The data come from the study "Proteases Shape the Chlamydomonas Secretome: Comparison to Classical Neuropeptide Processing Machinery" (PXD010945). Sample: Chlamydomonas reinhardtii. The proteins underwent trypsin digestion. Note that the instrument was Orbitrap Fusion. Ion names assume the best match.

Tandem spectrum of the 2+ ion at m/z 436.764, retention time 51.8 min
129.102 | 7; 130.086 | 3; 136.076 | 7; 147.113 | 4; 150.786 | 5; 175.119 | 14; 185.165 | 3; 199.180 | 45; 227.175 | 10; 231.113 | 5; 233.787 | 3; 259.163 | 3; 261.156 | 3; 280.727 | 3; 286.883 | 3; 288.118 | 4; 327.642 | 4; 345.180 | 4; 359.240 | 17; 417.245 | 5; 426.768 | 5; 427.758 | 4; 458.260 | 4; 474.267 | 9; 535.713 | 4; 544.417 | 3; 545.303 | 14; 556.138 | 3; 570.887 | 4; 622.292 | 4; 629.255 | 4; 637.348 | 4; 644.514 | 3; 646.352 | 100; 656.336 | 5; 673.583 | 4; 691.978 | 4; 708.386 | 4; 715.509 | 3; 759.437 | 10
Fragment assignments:
y1 175.119
y3 359.240
y4 474.267
y5 545.303
y6 646.352
y7 759.437
b2 227.175
a2 199.180
p-H2O++ 427.758
internal-TAD 288.118
Candidate peptides: {"IITADIAR": "confident"}
Modifications: none
Elemental formula: C38H69N11O12
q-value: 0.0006
Protein: S1 motif domain-containing protein (CHLRE_03g148950v5, A8J2S3)
Location: 147-154
Taxon: Chlamydomonas reinhardtii
Precursor neutral mass: 871.513 Da
Order not fixed by the main ion series: I6-A7